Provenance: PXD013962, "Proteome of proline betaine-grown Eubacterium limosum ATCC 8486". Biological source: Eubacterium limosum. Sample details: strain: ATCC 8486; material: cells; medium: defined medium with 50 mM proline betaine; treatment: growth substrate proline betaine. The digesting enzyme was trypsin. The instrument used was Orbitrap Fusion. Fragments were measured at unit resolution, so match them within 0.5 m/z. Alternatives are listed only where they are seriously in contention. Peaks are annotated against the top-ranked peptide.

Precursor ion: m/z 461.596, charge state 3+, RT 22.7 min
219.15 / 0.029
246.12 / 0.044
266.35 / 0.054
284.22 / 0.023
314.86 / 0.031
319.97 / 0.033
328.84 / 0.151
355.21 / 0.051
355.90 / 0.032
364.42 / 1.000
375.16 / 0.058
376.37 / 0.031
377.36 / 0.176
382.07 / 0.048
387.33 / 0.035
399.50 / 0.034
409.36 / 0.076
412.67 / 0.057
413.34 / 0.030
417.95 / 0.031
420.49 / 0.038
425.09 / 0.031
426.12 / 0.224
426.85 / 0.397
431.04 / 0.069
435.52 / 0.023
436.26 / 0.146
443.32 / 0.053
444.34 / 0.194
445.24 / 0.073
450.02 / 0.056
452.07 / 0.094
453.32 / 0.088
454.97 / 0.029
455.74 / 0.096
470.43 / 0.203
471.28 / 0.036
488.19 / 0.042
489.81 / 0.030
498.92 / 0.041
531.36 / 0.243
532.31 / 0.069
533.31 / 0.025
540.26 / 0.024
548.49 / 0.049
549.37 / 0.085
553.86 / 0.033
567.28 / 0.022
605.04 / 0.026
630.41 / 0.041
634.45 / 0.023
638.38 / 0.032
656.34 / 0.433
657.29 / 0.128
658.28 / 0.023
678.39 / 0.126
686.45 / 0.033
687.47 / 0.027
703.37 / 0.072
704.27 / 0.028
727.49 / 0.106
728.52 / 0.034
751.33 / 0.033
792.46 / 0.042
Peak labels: b6++ at 328.84; y7++ at 364.42; b7++ at 377.36; y3 at 387.33; b8++ at 426.85; y4 at 444.34; y4 isotope at 445.24; p-H2O+++ at 455.74; b9++ at 470.43; y5 at 531.36; y5 isotope at 532.31; y6 at 630.41; b6 at 656.34; b6 isotope at 657.29; y7 at 727.49; y7 isotope at 728.52
Best candidate: LREDAAPVSGVLR
Match probability: 0.99
Could also be: none found
Calculated monoisotopic mass: 1381.7678 Da
Explained intensity: 59%
Neutral mass: 1381.766 Da
Residues whose order the peaks leave open: L1-A6, V11-R13